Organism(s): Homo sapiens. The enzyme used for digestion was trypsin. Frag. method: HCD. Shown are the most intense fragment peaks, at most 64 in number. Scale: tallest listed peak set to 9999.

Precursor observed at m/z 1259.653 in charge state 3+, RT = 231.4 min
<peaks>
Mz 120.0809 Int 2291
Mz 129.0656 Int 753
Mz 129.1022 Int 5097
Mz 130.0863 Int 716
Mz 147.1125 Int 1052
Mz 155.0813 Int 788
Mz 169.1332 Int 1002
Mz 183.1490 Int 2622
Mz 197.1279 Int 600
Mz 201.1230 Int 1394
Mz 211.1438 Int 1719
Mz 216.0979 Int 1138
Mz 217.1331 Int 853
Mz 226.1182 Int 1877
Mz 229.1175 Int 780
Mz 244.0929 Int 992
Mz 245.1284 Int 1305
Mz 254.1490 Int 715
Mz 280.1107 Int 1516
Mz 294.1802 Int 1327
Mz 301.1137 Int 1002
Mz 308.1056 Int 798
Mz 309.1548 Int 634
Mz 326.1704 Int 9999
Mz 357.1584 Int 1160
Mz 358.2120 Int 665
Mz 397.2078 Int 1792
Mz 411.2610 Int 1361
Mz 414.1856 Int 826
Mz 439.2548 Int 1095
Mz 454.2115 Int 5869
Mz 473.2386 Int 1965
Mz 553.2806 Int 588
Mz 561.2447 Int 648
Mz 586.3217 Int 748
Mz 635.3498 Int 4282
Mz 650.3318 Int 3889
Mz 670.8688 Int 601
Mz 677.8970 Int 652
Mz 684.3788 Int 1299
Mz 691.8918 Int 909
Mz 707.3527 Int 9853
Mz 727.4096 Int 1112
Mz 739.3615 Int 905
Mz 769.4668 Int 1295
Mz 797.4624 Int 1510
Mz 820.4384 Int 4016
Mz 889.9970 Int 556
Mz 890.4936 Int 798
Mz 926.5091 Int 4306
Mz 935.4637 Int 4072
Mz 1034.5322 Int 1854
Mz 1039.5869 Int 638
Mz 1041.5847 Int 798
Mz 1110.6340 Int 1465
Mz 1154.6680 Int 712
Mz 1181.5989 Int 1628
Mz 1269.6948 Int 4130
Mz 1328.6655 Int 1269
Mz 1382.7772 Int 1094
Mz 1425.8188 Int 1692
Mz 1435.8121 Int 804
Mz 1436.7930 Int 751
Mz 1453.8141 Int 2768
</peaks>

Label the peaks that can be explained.
120.08: imm(F); 129.07: int(GA); 129.10: y1-H2O; 130.09: y1-NH3; 147.11: y1; 155.08: int(GP); 169.13: int(PV-CO); 183.15: int(LP-CO); 197.13: int(PV); 201.12: int(LD-CO); 211.14: int(LP); 216.10: b2; 217.13: int(PF-CO); 229.12: int(LD); 244.09: int(DQ); 245.13: int(PF); 254.15: int(GPV); 280.11: int(C[Carbamidomethyl]F-CO); 294.18: y2; 301.11: int(GGAD); 308.11: int(C[Carbamidomethyl]F); 326.17: int(PLD); 357.16: int(PVC[Carbamidomethyl]); 358.21: int(LPF); 397.21: int(DIAP); 439.25: int(PLDI); 454.21: y3; 473.24: int(PFLD); 553.28: y4; 586.32: int(PFLDI); 635.35: b11 2+; 650.33: y5; 684.38: b6; 691.89: b12 2+; 707.35: y6; 727.41: b13 2+; 769.47: a7; 797.46: b7; 820.44: y7; 890.00: b16 2+; 890.49: b16 2+ M+1; 935.46: y8; 1034.53: y9; 1041.58: b9; 1154.67: b10; 1181.60: y10; 1269.69: b11; 1328.67: y11; 1382.78: b12; 1425.82: a13; 1435.81: b13-H2O; 1436.79: b13-NH3; 1453.81: b13

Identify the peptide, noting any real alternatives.
TNKPSRLPFLDIAPLDIGGADQEFFVDIGPVC[Carbamidomethyl]FK
Posterior probability: 0.99
Alternatives: none

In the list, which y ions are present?
y1, y2, y3, y4, y5, y6, y7, y8, y9, y10 and y11.

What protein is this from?
Collagen alpha-2(I) chain (COL1A2, P08123), residues 1333 to 1366.